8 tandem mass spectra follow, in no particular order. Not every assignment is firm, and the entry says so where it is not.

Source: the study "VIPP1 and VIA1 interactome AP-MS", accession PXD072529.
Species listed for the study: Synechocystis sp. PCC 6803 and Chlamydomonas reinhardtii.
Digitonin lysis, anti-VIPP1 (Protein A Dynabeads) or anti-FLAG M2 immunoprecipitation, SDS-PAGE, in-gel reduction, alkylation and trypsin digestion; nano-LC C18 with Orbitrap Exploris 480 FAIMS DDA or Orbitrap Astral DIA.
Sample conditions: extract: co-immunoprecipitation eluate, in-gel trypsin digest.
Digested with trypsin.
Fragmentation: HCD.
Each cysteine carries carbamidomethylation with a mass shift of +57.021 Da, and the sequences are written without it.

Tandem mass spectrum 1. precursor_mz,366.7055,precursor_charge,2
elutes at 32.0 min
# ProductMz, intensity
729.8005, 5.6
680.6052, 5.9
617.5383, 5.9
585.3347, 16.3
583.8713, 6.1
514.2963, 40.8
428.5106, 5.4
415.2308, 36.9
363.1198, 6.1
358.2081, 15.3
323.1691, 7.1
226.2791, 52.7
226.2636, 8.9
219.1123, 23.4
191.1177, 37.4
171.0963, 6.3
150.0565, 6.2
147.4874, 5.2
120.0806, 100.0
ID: FAVGPNK (99%)
Marked peaks: 358.2081 -> y3 +PNK, 415.2308 -> y4 +G, 514.2963 -> y5 +V, 585.3347 -> y6 +A, 219.1123 -> b2 +FA, 191.1177 -> a2, 120.0806 -> imm. F

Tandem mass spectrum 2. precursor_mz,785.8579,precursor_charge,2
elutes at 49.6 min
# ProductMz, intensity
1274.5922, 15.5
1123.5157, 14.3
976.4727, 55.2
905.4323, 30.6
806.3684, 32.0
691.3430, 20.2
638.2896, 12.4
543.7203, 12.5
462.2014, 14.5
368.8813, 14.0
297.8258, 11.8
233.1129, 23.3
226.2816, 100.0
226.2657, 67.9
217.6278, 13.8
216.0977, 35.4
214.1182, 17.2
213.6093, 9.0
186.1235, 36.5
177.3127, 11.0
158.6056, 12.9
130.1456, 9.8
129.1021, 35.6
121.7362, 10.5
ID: GKFTEQDVAM[Oxidation]TNVD (99%)
Marked peaks: 233.1129 -> y2 +VD, 186.1235 -> b2 +GK, 691.3430 -> b6, 806.3684 -> b7 +D, 905.4323 -> b8 +V, 976.4727 -> b9 +A, 1123.5157 -> b10 +M[Oxidation], 1274.5922 -> b12-CH4SO, 462.2014 -> int(M[Oxidation]TNV)

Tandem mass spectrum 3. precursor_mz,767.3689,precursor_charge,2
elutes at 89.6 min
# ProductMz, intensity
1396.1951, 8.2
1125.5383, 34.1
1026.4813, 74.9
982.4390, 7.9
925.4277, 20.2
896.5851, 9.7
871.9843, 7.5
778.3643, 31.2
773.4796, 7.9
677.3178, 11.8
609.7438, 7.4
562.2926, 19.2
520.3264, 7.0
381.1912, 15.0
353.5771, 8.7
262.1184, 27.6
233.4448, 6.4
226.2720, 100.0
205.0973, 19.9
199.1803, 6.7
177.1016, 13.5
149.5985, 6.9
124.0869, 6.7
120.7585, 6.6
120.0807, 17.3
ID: GFGFVTFTDAGSATR (99%)
Marked peaks: 562.2926 -> y6, 677.3178 -> y7 +D, 778.3643 -> y8 +T, 925.4277 -> y9 +F, 1026.4813 -> y10 +T, 1125.5383 -> y11 +V, 205.0973 -> b2 +GF, 262.1184 -> b3 +G, 177.1016 -> a2, 120.0807 -> imm. F

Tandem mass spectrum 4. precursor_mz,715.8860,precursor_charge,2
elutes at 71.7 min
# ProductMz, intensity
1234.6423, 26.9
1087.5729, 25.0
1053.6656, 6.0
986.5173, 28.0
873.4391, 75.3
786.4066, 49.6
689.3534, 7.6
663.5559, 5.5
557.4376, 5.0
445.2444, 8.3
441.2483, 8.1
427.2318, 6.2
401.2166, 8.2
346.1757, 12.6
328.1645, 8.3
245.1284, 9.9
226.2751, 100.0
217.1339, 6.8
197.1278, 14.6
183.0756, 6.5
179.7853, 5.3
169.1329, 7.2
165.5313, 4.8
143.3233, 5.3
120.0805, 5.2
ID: VPFTISPGSEQIR (99%)
Marked peaks: 689.3534 -> y6, 786.4066 -> y7 +P, 873.4391 -> y8 +S, 986.5173 -> y9 +I, 1087.5729 -> y10 +T, 1234.6423 -> y11 +F, 197.1278 -> b2 +VP, 445.2444 -> b4 +FT, 427.2318 -> b4-H2O, 169.1329 -> a2, 217.1339 -> int(PF-CO), 245.1284 -> int(PF), 328.1645 -> int(PFT-H2O), 346.1757 -> int(PFT), 120.0805 -> imm. F

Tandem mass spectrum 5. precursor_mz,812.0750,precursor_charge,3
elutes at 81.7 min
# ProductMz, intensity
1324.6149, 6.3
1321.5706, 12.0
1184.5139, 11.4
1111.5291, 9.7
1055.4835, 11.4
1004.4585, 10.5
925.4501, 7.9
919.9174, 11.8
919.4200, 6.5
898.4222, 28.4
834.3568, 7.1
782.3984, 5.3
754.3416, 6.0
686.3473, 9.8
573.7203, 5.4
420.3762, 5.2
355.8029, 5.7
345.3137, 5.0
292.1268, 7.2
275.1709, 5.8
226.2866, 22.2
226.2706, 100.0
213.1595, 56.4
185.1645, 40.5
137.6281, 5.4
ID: IVITGIGICSVHGNDPDTFYQK (99%)
Marked peaks: 275.1709 -> y2 +QK, 686.3473 -> y5 +TFY, 898.4222 -> y7 +PD, 1184.5139 -> y10 +GND, 1321.5706 -> y11 +H, 754.3416 -> y13++ +SV, 834.3568 -> y14++ +C, 919.4200 -> y16++ +GI, 1004.4585 -> y18++ +GI, 1111.5291 -> y20++ +IT, 213.1595 -> b2 +IV, 925.4501 -> b18++, 185.1645 -> a2, 292.1268 -> int(YQ), 919.9174 -> y16++ 13C

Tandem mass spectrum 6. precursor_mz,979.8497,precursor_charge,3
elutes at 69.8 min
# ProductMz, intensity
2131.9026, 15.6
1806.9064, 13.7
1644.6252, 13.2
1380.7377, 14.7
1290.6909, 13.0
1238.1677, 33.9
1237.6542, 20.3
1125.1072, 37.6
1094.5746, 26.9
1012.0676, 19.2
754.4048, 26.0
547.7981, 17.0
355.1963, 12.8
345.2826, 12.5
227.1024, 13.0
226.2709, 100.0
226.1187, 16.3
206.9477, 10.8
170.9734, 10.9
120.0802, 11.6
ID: TAFGSPQPEPLPEKPAPVPAATPEVNPAK (60%)
Marked peaks: 754.4048 -> y7, 1094.5746 -> y11, 547.7981 -> y11++, 1290.6909 -> y13 +PV, 1012.0676 -> y20++, 1125.1072 -> y22++ +PE, 1237.6542 -> y24++ +PQ, 355.1963 -> int(PEK), 120.0802 -> imm. F

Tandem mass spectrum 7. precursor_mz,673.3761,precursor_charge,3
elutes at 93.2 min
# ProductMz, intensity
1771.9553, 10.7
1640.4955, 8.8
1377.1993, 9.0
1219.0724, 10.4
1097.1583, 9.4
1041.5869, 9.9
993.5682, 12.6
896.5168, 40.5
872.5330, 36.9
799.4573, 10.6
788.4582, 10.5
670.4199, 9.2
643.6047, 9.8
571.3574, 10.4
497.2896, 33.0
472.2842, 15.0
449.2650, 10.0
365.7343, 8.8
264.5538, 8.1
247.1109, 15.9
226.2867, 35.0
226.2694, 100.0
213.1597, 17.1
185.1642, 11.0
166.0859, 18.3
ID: VLLTLEDGPSPPEVVTVPR (90%)
Marked peaks: 472.2842 -> y4, 571.3574 -> y5 +V, 670.4199 -> y6 +V, 799.4573 -> y7 +E, 896.5168 -> y8 +P, 993.5682 -> y9 +P, 497.2896 -> y9++, 213.1597 -> b2 +VL, 185.1642 -> a2

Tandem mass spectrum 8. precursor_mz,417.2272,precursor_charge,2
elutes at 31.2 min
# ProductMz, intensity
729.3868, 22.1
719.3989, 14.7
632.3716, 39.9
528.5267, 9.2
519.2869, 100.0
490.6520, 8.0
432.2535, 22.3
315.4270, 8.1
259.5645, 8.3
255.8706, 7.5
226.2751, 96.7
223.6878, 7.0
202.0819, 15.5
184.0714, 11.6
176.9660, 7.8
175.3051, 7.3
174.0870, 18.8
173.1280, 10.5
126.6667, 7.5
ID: NSISGLSR (99%)
Marked peaks: 432.2535 -> y4, 519.2869 -> y5 +S, 632.3716 -> y6 +I, 719.3989 -> y7 +S, 202.0819 -> b2 +NS, 184.0714 -> b2-H2O, 174.0870 -> a2